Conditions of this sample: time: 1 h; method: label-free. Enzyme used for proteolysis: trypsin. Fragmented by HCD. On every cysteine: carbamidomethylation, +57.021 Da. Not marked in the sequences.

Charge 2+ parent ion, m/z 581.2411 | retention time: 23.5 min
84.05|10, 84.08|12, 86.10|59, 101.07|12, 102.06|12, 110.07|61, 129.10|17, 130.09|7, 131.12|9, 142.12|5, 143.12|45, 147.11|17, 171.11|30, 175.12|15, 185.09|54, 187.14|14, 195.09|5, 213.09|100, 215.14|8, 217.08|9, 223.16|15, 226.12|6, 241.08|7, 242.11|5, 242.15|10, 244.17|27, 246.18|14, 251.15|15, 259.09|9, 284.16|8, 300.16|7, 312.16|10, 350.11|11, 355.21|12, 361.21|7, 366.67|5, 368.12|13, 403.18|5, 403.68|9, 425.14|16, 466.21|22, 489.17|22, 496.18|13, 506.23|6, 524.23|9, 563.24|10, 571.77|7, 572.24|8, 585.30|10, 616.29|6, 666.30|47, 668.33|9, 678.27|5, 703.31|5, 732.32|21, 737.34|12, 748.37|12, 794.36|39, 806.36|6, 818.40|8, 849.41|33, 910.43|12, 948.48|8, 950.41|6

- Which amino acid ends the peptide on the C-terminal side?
  Arginine, i.e. R.

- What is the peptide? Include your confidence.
  DDHGAPFSCR - high

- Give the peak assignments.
  110.07 → imm(H)
175.12 → y1
226.12 → internal GAP
350.11 → b3-H2O
368.12 → b3
425.14 → b4
466.21 → y8++
496.18 → b5
572.24 → p-H2O++
666.30 → y5
737.34 → y6
794.36 → y7

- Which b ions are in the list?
  b3, b4 and b5.